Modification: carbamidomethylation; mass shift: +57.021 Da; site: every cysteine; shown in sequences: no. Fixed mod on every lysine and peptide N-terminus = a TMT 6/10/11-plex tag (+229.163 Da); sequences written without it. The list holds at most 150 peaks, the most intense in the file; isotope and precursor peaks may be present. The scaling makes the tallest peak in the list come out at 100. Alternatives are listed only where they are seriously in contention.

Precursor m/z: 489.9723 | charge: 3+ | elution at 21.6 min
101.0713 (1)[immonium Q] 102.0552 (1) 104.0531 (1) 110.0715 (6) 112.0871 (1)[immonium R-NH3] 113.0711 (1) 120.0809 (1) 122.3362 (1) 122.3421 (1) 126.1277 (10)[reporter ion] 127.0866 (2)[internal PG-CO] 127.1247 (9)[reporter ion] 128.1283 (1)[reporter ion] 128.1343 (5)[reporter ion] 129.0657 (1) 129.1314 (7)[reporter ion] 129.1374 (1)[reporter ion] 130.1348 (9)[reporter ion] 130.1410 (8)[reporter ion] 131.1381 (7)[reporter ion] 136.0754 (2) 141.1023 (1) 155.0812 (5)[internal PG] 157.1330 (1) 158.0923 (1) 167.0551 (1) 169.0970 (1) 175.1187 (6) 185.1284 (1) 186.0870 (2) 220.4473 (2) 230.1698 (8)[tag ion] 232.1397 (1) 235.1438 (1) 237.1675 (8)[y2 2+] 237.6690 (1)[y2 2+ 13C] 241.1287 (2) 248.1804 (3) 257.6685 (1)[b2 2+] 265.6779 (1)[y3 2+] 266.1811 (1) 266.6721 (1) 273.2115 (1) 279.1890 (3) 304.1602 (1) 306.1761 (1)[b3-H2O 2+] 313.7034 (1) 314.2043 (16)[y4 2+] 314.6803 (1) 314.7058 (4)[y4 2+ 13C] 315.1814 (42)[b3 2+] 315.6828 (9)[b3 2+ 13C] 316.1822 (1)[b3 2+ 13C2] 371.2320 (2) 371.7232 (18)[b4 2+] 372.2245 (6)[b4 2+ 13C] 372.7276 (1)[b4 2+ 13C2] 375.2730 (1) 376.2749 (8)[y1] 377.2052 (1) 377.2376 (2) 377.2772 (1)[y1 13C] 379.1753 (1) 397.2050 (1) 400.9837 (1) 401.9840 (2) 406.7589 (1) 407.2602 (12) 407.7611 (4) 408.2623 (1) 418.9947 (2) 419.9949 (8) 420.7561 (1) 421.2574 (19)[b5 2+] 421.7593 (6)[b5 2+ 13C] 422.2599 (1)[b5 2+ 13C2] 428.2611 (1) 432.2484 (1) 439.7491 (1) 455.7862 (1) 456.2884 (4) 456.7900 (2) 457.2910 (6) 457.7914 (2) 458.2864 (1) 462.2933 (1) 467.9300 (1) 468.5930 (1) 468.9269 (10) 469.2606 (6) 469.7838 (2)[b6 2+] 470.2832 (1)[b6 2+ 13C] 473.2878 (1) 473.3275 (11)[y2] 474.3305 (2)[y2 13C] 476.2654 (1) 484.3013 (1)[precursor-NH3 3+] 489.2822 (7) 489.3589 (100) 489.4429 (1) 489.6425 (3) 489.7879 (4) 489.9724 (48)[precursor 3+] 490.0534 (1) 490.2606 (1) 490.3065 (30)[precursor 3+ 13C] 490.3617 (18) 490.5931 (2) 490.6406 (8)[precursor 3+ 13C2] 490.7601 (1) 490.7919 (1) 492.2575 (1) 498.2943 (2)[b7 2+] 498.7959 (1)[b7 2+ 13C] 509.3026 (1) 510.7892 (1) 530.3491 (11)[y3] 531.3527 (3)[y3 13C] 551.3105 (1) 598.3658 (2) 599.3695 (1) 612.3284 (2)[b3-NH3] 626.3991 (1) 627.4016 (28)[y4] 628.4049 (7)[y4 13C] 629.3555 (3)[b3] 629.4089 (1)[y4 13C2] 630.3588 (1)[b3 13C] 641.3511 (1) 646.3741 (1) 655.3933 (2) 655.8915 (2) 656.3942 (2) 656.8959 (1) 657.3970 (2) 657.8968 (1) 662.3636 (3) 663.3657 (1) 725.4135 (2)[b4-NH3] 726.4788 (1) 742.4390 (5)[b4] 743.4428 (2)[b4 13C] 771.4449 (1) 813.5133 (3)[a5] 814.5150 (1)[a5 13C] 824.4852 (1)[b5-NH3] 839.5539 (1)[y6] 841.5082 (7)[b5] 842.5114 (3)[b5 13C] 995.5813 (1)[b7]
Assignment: RQDLVPGPK
Estimated probability: 0.99
Modifications: only the fixed ones
Molecular formula: C60[13C]8H116N16[15N]2O17
Calculated monoisotopic mass: 1466.8975 Da
Precursor mass error: -1.6 ppm
Share of listed intensity explained: 58%
Order not shown by the fragments: R1-Q2

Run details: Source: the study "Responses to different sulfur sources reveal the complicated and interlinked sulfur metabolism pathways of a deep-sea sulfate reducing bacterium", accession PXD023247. The sample is from Oceanidesulfovibrio marinus. The proteins underwent trypsin digestion. Fragmentation by HCD; spectra measured on Q Exactive Plus.